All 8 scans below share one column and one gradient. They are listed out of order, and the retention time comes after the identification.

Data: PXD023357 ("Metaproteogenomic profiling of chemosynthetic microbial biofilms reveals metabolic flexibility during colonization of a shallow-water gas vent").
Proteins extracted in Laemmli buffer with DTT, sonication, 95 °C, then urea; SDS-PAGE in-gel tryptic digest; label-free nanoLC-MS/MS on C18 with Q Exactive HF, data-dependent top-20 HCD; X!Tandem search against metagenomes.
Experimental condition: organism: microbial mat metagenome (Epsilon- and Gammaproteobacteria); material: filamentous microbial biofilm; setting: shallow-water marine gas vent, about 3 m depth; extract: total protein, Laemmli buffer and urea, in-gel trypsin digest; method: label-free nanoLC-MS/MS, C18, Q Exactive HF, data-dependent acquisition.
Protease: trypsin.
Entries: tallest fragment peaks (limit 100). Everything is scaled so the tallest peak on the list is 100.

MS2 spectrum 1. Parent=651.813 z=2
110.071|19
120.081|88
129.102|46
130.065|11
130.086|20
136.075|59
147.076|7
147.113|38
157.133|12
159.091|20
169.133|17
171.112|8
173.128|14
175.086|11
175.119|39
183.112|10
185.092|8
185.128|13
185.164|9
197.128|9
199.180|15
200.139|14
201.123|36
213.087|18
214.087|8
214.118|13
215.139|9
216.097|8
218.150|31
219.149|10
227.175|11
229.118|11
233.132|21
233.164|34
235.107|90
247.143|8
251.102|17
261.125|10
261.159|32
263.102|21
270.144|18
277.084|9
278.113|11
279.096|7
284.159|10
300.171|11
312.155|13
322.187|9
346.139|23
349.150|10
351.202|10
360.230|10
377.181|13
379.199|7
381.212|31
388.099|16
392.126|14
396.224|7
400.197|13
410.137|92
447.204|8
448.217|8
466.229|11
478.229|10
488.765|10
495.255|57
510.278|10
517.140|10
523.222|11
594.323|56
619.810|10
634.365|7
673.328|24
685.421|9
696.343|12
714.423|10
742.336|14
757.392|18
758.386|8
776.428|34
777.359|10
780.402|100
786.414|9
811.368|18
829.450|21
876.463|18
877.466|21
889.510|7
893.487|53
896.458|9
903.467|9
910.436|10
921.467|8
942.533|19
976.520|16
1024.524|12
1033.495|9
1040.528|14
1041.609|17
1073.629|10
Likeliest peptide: DFM(+15.99)LWVNYAK (prob. 99%)
Ion assignments:
mz,ion
120.081,imm. F
129.102,y1-H2O
130.086,y1-NH3
136.075,imm. Y
147.113,y1
159.091,imm. W
200.139,y2-H2O
201.123,y2-NH3
214.118,internal-VN
218.150,y2
233.132,internal-M(+15.99)L-CO
235.107,a2
261.125,internal-M(+15.99)L
263.102,b2
278.113,internal-NY
300.171,internal-LW
346.139,b3-CH4SO
349.150,internal-NYA
377.181,internal-VNY
381.212,y3
392.126,b3-H2O
400.197,internal-WVN
410.137,b3
447.204,internal-M(+15.99)LW
448.217,internal-VNYA
478.229,y4-NH3
495.255,y4
523.222,b4
594.323,y5
619.810,precursor-CH4SO++
780.402,y6
876.463,y7-NH3
893.487,y7
976.520,y8-CH4SO
1040.528,y8
Recorded at 134.8 min

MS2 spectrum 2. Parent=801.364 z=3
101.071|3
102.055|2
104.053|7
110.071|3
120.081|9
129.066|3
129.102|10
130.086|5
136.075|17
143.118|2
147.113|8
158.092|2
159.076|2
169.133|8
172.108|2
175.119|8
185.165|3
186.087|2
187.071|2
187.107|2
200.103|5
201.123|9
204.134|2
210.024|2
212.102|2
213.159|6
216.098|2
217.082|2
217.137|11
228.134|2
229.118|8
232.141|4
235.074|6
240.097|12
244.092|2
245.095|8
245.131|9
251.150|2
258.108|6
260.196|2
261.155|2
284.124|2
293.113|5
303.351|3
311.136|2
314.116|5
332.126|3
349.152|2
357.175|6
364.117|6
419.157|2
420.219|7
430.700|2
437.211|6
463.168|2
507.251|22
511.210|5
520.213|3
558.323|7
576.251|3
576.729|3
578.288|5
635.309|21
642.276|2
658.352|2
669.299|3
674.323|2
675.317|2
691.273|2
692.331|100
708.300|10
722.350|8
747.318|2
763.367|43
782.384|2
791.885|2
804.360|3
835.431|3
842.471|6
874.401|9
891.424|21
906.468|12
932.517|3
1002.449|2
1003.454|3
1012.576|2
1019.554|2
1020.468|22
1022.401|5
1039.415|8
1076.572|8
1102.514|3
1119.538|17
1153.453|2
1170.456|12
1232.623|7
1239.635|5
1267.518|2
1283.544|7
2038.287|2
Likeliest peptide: LMYEGNPM(+15.99)SMIVEQAGGASSTGR (prob. 95%)
Ion assignments:
mz,ion
101.071,imm. Q
102.055,imm. E
104.053,imm. M
129.066,internal-AG
136.075,imm. Y
158.092,y1-NH3
159.076,internal-AS
172.108,internal-QA-CO
175.119,y1
185.165,internal-IV-CO
186.087,internal-AGG
187.071,internal-EG
200.103,internal-QA
201.123,internal-VE-CO
212.102,internal-NP
213.159,internal-IV
216.098,internal-GAS
217.137,a2
229.118,internal-VE
232.141,y2
235.074,internal-M(+15.99)S
240.097,internal-EQ-H2O
245.095,internal-PM(+15.99)
245.131,b2
258.108,internal-EQ
293.113,internal-YE
314.116,internal-PM(+15.99)S-H2O
332.126,internal-PM(+15.99)S
357.175,internal-VEQ
420.219,y4
437.211,y10-H2O++
463.168,internal-PM(+15.99)SM
507.251,y5
576.251,b5-H2O
578.288,y6
635.309,y7
674.323,y8-H2O
675.317,internal-PM(+15.99)SMIV
691.273,b6-NH3
692.331,y8
708.300,b6
763.367,y9
874.401,y10-NH3
891.424,y10
1002.449,y11-H2O
1020.468,y11
1022.401,b9-NH3
1039.415,b9
1102.514,y12-NH3
1119.538,y12
1170.456,b10
1232.623,y13
1283.544,b11
Recorded at 115.8 min

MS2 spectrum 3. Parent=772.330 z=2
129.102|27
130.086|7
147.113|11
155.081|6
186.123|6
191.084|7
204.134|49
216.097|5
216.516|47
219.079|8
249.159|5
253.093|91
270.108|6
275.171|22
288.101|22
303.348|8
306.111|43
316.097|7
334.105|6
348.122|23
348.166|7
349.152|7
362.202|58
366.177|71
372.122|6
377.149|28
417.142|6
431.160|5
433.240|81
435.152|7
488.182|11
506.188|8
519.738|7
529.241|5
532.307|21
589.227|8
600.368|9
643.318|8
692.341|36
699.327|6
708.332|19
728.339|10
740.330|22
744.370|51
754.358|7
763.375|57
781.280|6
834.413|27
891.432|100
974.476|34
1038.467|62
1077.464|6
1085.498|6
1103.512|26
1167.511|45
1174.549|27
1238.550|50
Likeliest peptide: ASM(+15.99)AEM(+15.99)GAAC(+57.02)VASAGK (prob. 99%)
Ion assignments:
mz,ion
129.102,y1-H2O
130.086,y1-NH3
147.113,y1
186.123,y2-H2O
191.084,internal-M(+15.99)A-CO
204.134,y2
216.097,internal-SAG
219.079,internal-M(+15.99)A
275.171,y3
288.101,b3-H2O
306.111,b3
316.097,internal-EM(+15.99)G-H2O
334.105,internal-EM(+15.99)G
348.122,internal-M(+15.99)AE
349.152,a4
362.202,y4
377.149,b4
433.240,y5
435.152,internal-SM(+15.99)AE
488.182,b5-H2O
506.188,b5
519.738,y11++
532.307,y6
589.227,b6-CH4SO
692.341,y7
740.330,precursor-CH4SO++
763.375,y8
781.280,b8
834.413,y9
891.432,y10
974.476,y11-CH4SO
1038.467,y11
1103.512,y12-CH4SO
1167.511,y12
1174.549,y13-CH4SO
1238.550,y13
Recorded at 43.5 min

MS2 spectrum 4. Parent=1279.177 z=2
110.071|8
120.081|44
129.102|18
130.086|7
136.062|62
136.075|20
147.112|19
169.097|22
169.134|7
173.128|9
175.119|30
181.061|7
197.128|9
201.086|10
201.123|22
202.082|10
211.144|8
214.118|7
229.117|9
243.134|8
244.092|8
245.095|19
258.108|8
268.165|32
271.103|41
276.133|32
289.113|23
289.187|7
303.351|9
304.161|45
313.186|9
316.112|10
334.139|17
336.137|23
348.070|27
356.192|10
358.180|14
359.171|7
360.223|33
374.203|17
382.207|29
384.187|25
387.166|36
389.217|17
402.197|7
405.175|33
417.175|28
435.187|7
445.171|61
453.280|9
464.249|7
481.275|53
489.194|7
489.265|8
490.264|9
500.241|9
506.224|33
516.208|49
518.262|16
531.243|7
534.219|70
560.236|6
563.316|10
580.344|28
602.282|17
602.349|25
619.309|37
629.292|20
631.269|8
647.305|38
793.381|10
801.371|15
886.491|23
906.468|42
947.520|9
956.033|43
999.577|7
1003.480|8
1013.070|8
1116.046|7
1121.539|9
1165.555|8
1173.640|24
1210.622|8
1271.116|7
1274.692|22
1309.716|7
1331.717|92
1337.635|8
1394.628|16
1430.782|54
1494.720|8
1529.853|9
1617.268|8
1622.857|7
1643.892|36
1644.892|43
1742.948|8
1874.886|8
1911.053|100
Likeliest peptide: EEGFAIPAVNVVGTSSINAVLEAAAK (prob. 99%)
Ion assignments:
mz,ion
120.081,imm. F
129.102,y1-H2O
130.086,y1-NH3
147.112,y1
169.097,internal-PA
201.086,internal-EA
201.123,y2-NH3
211.144,internal-IP
214.118,internal-VN
243.134,internal-LE
268.165,internal-PAV
276.133,internal-GFA
289.187,y3
313.186,internal-VNV
316.112,b3
334.139,internal-EGF
360.223,y4
382.207,internal-PAVN
389.217,internal-GFAI
402.197,internal-SSIN
405.175,internal-EGFA
445.171,b4-H2O
481.275,internal-PAVNV
489.265,y5
506.224,a5
516.208,b5-H2O
534.219,b5
580.344,internal-PAVNVV
602.349,y6
619.309,a6
629.292,b6-H2O
647.305,b6
886.491,y9
947.520,y20-NH3++
956.033,y20++
999.577,y10
1173.640,y12
1274.692,y13
1331.717,y14
1430.782,y15
1529.853,y16
1643.892,y17
1644.892,y17 isotope
1742.948,y18
1911.053,y20
Recorded at 158.9 min

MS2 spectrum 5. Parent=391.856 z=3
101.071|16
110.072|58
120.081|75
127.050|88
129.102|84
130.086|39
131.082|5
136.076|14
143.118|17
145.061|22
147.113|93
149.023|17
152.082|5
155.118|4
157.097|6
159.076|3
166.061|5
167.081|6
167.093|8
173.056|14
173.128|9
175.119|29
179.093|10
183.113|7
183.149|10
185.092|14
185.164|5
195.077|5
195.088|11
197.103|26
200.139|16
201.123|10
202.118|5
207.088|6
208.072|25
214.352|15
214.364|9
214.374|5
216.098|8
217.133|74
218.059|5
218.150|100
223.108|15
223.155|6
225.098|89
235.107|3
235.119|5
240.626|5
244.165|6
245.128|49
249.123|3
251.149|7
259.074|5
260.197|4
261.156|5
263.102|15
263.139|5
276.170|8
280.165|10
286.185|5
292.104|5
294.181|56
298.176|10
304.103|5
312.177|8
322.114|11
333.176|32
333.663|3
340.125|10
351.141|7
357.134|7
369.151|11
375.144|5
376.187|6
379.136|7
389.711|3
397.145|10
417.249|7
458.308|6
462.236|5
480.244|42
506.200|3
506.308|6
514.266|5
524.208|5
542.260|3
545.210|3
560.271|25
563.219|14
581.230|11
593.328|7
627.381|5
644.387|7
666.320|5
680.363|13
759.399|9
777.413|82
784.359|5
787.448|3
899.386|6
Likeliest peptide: GDSHPSIFDAK (prob. 99%)
Ion assignments:
mz,ion
110.072,imm. H
120.081,imm. F
129.102,y1-H2O
130.086,y1-NH3
145.061,a2
147.113,y1
167.093,y3++
173.056,b2
200.139,y2-H2O
201.123,y2-NH3
218.150,y2
240.626,y4++
280.165,internal-PSI-H2O
298.176,internal-PSI
322.114,internal-DSH-H2O
333.176,y3
340.125,internal-DSH
369.151,a4
376.187,internal-IFD
379.136,b4-H2O
397.145,b4
462.236,y4-H2O
480.244,y4
560.271,internal-PSIFD
563.219,b6-H2O
581.230,b6
593.328,y5
680.363,y6
759.399,y7-H2O
777.413,y7
Recorded at 56.5 min

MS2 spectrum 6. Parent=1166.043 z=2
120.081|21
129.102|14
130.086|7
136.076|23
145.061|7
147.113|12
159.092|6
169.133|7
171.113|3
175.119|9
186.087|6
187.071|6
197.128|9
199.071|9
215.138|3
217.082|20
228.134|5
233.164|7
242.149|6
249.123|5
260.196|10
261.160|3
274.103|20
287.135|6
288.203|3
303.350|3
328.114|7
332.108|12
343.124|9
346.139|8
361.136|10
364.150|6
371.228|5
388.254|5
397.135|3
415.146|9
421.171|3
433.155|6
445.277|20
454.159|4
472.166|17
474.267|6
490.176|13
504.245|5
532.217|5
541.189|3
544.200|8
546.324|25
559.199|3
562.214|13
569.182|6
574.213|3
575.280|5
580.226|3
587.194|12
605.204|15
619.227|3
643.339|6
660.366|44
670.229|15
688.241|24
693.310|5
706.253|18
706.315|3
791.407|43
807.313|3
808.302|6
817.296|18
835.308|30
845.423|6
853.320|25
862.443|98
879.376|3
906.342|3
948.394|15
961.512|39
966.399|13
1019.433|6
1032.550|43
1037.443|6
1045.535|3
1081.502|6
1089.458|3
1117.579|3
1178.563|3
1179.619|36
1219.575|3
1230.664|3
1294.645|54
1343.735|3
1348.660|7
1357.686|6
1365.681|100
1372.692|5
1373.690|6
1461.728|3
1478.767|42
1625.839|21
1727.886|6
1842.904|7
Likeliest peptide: SGESEDTFIADFAVAMNTGQIK (prob. 99%)
Ion assignments:
mz,ion
120.081,imm. F
129.102,y1-H2O
130.086,y1-NH3
145.061,b2
147.113,y1
171.113,internal-AV
186.087,internal-GQ
187.071,internal-GE
199.071,internal-ES-H2O
217.082,internal-ES
233.164,internal-FI-CO
242.149,internal-QI
249.123,internal-TF
260.196,y2
261.160,internal-FI
274.103,b3
287.135,internal-TGQ
332.108,internal-SED
343.124,b4-H2O
346.139,internal-DTF-H2O
361.136,b4
364.150,internal-DTF
371.228,y3-NH3
388.254,y3
433.155,internal-SEDT
445.277,y4
472.166,b5-H2O
490.176,b5
546.324,y5
587.194,b6-H2O
605.204,b6
643.339,y6-NH3
660.366,y6
688.241,b7-H2O
706.253,b7
791.407,y7
835.308,b8-H2O
845.423,y8-NH3
853.320,b8
862.443,y8
948.394,b9-H2O
961.512,y9
966.399,b9
1019.433,b10-H2O
1032.550,y10
1037.443,b10
1179.619,y11
1294.645,y12
1348.660,y13-NH3
1365.681,y13
1461.728,y14-NH3
1478.767,y14
1625.839,y15
Recorded at 150.9 min

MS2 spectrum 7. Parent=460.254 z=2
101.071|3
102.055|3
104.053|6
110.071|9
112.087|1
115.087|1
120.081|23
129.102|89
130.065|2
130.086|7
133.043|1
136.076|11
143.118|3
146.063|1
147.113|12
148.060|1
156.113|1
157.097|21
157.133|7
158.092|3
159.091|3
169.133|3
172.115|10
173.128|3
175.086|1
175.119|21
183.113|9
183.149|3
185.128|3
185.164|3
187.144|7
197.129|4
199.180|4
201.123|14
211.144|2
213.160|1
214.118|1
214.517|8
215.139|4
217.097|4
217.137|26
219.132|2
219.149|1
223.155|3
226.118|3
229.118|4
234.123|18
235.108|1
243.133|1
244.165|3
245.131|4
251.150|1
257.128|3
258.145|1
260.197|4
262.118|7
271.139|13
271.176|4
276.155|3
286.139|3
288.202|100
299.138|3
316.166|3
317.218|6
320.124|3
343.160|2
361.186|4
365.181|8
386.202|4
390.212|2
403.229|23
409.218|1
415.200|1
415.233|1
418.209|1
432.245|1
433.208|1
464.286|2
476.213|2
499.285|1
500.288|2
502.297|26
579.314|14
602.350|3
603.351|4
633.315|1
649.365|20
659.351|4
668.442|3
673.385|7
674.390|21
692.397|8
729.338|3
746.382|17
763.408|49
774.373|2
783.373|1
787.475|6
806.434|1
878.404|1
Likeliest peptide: GVNFVDLR (prob. 98%)
Ion assignments:
mz,ion
112.087,imm. R-NH3
120.081,imm. F
129.102,a2
157.097,b2
158.092,y1-NH3
175.119,y1
201.123,internal-DL-CO
214.118,internal-VN
229.118,internal-DL
234.123,internal-NF-CO
262.118,internal-NF
271.139,b3
271.176,y2-NH3
288.202,y2
361.186,internal-VNF
386.202,y3-NH3
390.212,a4
403.229,y3
418.209,b4
476.213,internal-NFVD
502.297,y4
649.365,y5
746.382,y6-NH3
763.408,y6
Recorded at 95.7 min

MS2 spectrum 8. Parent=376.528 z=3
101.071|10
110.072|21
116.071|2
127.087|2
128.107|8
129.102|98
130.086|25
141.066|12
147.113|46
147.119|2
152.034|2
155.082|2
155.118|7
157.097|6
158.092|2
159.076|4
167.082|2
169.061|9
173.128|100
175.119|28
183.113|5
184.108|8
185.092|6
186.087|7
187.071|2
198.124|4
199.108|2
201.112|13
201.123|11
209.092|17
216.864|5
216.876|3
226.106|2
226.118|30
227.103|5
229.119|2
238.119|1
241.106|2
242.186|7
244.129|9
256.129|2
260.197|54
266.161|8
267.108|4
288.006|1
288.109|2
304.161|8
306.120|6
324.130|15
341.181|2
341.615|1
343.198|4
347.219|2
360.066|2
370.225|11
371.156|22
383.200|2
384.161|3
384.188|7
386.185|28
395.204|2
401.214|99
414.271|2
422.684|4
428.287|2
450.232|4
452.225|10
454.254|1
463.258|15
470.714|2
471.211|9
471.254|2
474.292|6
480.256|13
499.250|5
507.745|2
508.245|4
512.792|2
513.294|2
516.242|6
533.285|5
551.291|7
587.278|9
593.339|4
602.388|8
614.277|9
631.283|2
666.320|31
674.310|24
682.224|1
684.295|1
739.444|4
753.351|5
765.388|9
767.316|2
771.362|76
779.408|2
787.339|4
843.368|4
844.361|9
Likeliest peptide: IDKPSADPER (prob. 99%)
Ion assignments:
mz,ion
158.092,y1-NH3
175.119,y1
201.112,y3++
201.123,a2
229.119,b2
238.119,internal-PSA-H2O
256.129,internal-PSA
304.161,y2
341.181,internal-DKP
371.156,internal-PSAD
383.200,y3-H2O
384.188,y3-NH3
386.185,y7++
401.214,y3
450.232,y8++
507.745,y9++
516.242,y4
587.278,y5
674.310,y6
753.351,y7-H2O
771.362,y7
Recorded at 34.2 min